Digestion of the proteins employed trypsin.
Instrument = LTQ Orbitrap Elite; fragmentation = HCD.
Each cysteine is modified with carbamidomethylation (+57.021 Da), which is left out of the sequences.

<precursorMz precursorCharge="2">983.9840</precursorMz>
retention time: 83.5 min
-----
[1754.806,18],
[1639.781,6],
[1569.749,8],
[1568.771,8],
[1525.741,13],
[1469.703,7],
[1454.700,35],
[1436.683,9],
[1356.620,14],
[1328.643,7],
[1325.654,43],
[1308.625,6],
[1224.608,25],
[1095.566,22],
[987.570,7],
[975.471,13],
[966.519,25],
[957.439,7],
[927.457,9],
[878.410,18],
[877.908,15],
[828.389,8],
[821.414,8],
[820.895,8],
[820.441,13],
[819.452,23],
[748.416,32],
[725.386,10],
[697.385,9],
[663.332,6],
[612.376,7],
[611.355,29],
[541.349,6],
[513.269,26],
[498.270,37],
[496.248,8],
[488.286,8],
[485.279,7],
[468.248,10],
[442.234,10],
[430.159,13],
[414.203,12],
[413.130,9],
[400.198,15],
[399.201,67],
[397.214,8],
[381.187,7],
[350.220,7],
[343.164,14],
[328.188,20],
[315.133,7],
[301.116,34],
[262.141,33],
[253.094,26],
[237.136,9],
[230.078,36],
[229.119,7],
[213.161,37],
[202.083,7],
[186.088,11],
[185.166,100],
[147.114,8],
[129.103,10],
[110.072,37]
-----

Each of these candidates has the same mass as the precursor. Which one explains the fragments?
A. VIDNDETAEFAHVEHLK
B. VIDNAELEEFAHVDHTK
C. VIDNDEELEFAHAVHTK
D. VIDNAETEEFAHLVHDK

Best fit: D
Matched ions (b and y): 8 for A, 12 for B, 8 for C and 24 for D.

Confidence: firm
Peak assignments: 185.17 a2; 399.20 y3; 1325.65 y11; 110.07 immonium H; 213.16 b2; 498.27 y4; 230.08 internal DN; 1454.70 y12; 301.12 internal DNA; 262.14 y2; 748.42 y6; 611.36 y5; 513.27 b5; 253.09 internal HD; 966.52 y8; 1224.61 y10; 819.45 y7; 1095.57 y9; 328.19 b3; 1754.81 y15; 878.41 y15++ isotope; 877.91 y15++; 1356.62 b12; 343.16 internal IDN; 975.47 prec-NH3++; 1525.74 y13; 430.16 internal DNAE; 414.20 internal IDNA; 186.09 internal NA; 129.10 y1-H2O; 442.23 b4; 1436.68 y12-H2O; 237.14 internal VH; 147.11 y1; 496.25 b5-NH3; 1568.77 b14; 1469.70 b13; 229.12 internal ID; 202.08 internal DN-CO; 350.22 internal HLV; 381.19 y3-H2O; 485.28 a5; 315.13 internal NAE; 1639.78 y14; 1308.63 y11-NH3; 663.33 y11++